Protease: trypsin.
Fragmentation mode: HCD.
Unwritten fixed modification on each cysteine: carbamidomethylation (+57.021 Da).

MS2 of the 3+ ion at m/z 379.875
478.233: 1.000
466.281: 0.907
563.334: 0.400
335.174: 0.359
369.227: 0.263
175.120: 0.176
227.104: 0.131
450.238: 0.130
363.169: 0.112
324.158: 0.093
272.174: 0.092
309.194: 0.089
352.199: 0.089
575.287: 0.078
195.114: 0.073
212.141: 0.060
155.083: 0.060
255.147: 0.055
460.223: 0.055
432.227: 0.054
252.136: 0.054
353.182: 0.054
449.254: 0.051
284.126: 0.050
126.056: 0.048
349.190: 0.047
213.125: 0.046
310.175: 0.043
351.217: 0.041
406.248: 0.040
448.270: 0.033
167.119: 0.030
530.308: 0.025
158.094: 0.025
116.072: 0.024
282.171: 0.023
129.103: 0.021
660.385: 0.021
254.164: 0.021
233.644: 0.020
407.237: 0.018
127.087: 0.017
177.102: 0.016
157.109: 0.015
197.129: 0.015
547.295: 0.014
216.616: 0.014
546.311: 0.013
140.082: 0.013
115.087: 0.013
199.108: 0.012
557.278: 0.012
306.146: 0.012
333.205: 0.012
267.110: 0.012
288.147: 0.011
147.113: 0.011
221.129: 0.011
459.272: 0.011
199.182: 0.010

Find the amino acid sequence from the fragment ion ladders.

Taking the precursor at m/z 379.875 with its charge of 3+, we get a neutral mass of 1136.603 Da.

y series, read from the C-terminus, beginning at water plus a proton (19.018):
y1 175.120: +156.102 = R
y2 272.174: +97.054 = P
y3 369.227: +97.053 = P
y4 466.281: +97.054 = P
y5 563.334: +97.053 = P
y6 660.385: +97.051 = P
Between the last y ion and the whole peptide (MH+): 477.23 = a gap (residues unknown)

b series, N-terminal residue first, counted from a proton (1.007):
b2 155.083: +154.076 = tentatively G + P, order unknown
b3 252.136: +97.053 = P
b5 478.233: +226.097 = tentatively E + P, order unknown
b6 575.287: +97.054 = P

Sequence with mass gaps: [gap 154.076]P[gap 226.097]PPPPPR.

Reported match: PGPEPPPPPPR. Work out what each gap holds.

PG weighs 154.074, for the gap of 154.076.
EP weighs 226.095, for the gap of 226.097.
The peptide's calculated mass is 1136.598 Da.

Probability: 0.98
What each peak is:
* 127.087 = a2
* 155.083 = b2
* 157.109 = y1-H2O
* 158.094 = y1-NH3
* 167.119 = int. PP-CO
* 175.120 = y1
* 195.114 = int. PP
* 199.108 = int. PE-CO
* 227.104 = int. PE
* 233.644 = y4++
* 252.136 = b3
* 254.164 = y2-H2O
* 255.147 = y2-NH3
* 272.174 = y2
* 282.171 = y5++
* 284.126 = int. GPE
* 306.146 = int. PEP-H2O
* 324.158 = int. PEP
* 351.217 = y3-H2O
* 352.199 = y3-NH3
* 363.169 = b4-H2O
* 369.227 = y3
* 448.270 = y4-H2O
* 449.254 = y4-NH3
* 450.238 = a5
* 460.223 = b5-H2O
* 466.281 = y4
* 478.233 = b5
* 546.311 = y5-NH3
* 547.295 = a6
* 557.278 = b6-H2O
* 563.334 = y5
* 575.287 = b6
* 660.385 = y6